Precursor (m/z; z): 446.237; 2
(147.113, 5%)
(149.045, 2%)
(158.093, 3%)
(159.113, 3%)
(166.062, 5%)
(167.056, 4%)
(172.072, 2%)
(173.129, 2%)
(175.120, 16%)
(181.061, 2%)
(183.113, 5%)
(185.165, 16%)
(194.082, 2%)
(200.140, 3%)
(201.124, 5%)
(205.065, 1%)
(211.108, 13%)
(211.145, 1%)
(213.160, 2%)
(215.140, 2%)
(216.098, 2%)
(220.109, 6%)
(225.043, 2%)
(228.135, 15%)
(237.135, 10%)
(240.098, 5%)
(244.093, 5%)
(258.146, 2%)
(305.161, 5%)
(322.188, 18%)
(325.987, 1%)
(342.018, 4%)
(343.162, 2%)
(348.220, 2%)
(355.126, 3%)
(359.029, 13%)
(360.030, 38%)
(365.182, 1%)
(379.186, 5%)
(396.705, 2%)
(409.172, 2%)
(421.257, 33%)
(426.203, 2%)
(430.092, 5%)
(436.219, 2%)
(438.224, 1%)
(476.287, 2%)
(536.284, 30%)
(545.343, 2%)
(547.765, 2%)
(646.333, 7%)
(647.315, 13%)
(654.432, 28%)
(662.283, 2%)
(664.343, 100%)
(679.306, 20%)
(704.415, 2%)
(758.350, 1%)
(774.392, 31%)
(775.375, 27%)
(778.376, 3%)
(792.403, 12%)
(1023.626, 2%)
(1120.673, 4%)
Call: VQQDVFR
Est. probability: 99%
Molecular formula: C39H62N12O12
Backbone bonds with an ion: 6 of 6
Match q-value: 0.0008
Source protein: Peroxidasin homolog (Pxdn, Q3UQ28)
Peak annotations:
(147.113, 5%) = ?
(149.045, 2%) = ?
(158.093, 3%) = y1-NH3+
(159.113, 3%) = ?
(166.062, 5%) = ?
(167.056, 4%) = ?
(172.072, 2%) = ?
(173.129, 2%) = ?
(175.120, 16%) = y1+
(181.061, 2%) = ?
(183.113, 5%) = ?
(185.165, 16%) = ?
(194.082, 2%) = ?
(200.140, 3%) = a2+
(201.124, 5%) = ?
(205.065, 1%) = ?
(211.108, 13%) = b2-NH3+
(211.145, 1%) = ?
(213.160, 2%) = ?
(215.140, 2%) = ?
(216.098, 2%) = internal QD-CO
(220.109, 6%) = ?
(225.043, 2%) = ?
(228.135, 15%) = b2+
(237.135, 10%) = ?
(240.098, 5%) = ?
(244.093, 5%) = internal QD
(258.146, 2%) = ?
(305.161, 5%) = y2-NH3+
(322.188, 18%) = y2+
(325.987, 1%) = ?
(342.018, 4%) = ?
(343.162, 2%) = internal QDV
(348.220, 2%) = ?
(355.126, 3%) = ?
(359.029, 13%) = ?
(360.030, 38%) = ?
(365.182, 1%) = ?
(379.186, 5%) = ?
(396.705, 2%) = y6++
(409.172, 2%) = ?
(421.257, 33%) = y3+
(426.203, 2%) = ?
(430.092, 5%) = ?
(436.219, 2%) = ?
(438.224, 1%) = ?
(476.287, 2%) = ?
(536.284, 30%) = y4+
(545.343, 2%) = ?
(547.765, 2%) = ?
(646.333, 7%) = y5-H2O+
(647.315, 13%) = y5-NH3+
(654.432, 28%) = ?
(662.283, 2%) = ?
(664.343, 100%) = y5+
(679.306, 20%) = ?
(704.415, 2%) = ?
(758.350, 1%) = ?
(774.392, 31%) = y6-H2O+
(775.375, 27%) = y6-NH3+
(778.376, 3%) = ?
(792.403, 12%) = y6+
(1023.626, 2%) = ?
(1120.673, 4%) = ?

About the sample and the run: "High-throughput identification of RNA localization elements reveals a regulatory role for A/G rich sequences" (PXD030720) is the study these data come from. Sample species: Mus musculus. Recorded for this sample: material: RNA pull-down eluate from differentiated neuronal cell lysate; extract: desthiobiotinylated RNA affinity purification. Peptides were produced with trypsin as the protease. The spectra were recorded on Q Exactive HF. Fragment m/z values are singly charged equivalents where a charge could be assigned, and as recorded otherwise.